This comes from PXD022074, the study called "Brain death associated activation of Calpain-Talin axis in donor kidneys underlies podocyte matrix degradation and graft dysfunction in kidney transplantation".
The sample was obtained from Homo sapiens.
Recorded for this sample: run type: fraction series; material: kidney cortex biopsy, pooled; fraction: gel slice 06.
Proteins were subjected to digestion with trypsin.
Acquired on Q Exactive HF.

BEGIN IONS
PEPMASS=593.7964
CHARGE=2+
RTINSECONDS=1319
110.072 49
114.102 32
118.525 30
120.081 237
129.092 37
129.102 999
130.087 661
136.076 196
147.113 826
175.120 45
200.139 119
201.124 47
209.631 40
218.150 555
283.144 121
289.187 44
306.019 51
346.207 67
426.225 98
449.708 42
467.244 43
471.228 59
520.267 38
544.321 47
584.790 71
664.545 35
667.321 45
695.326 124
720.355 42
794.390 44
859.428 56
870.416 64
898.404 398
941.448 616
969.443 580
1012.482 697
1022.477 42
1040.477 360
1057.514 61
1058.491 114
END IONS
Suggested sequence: FYREASSGAAK (prob. 99%)
Mods: none
Chemical formula: C52H79N15O17
Calculated monoisotopic mass: 1185.5778 Da
Cleavages seen: 6 of 10
Organism: Homo sapiens
Fragment matches: 147.113: y1, 218.150: y2, 289.187: y3, 346.207: y4, 520.267: y6, 720.355: y8, 467.244: b3, 667.321: b5, 898.404: b8, 449.708: b8(2+), 969.443: b9, 1040.477: b10, 129.102: y1-H2O, 130.087: y1-NH3, 200.139: y2-H2O, 201.124: y2-NH3, 859.428: y9-NH3, 1022.477: b10-H2O, 283.144: a2, 870.416: a8, 941.448: a9, 1012.482: a10, 584.790: parent-H2O(2+), 120.081: Imm-F, 136.076: Imm-Y